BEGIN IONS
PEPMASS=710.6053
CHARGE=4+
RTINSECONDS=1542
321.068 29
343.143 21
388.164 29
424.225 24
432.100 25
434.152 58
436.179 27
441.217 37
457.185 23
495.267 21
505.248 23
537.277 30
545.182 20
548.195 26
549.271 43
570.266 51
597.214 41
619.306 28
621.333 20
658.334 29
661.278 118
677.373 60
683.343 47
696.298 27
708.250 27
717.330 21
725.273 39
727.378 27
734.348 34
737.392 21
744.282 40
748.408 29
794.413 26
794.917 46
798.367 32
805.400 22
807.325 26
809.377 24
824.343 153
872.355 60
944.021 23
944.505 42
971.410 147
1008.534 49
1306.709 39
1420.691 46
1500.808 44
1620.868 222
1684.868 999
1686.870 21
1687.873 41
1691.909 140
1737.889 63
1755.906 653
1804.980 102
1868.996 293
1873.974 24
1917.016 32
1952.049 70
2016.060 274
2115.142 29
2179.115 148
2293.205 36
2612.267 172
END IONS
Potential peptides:
#1 VQC[Carbamidomethyl]C[Carbamidomethyl]LYFIAPSGHGLKPLDIEFM[Oxidation]K - firm, 99%
Modifications: carbamidomethylation on C3, carbamidomethylation on C4 and oxidation on M23
Chemical formula: C129H199N31O35S3
Share of listed intensity explained: 75%
Bond coverage: 13 of 23
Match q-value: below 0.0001
Protein: Septin-7 (Septin7, O55131)
Location: 157-180
Organism: Mus musculus
Measured neutral mass: 2838.392 Da
Order taken from the database: V1-Q2, S11-H13, G14-L18, I20-E21, F22-K24
Peak identities: y15 at 1684.868 | y16 at 1755.906 | y17 at 1868.996 | y18 at 2016.060 | y15-CH4SO at 1620.868 | y22 at 2612.267 | b6 at 824.343 | y19 at 2179.115 | b7 at 971.410 | y16-CH4SO at 1691.909 | b5 at 661.278 | y16-H2O at 1737.889 | internal-C[Carbamidomethyl]C[Carbamidomethyl]L at 434.152 | y18^2+ at 1008.534 | y5 at 683.343 | y14^2+ 13C at 794.917 | y8-CH4SO at 944.505 | internal-C[Carbamidomethyl]C[Carbamidomethyl]LY at 597.214 | y11 at 1306.709 | y3 at 441.217 | y6 at 798.367 | internal-C[Carbamidomethyl]C[Carbamidomethyl] at 321.068 | b3 at 388.164 | b4 at 548.195 | y14^2+ at 794.413 | internal-LYF at 424.225

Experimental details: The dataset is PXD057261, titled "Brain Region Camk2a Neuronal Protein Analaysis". The sample under study is from Mus musculus. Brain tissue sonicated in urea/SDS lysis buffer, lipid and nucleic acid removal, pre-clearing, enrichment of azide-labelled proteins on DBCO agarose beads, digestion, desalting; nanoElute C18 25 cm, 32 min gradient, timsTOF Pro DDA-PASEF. Proteins were subjected to digestion with trypsin. Acquisition was done on timsTOF Pro.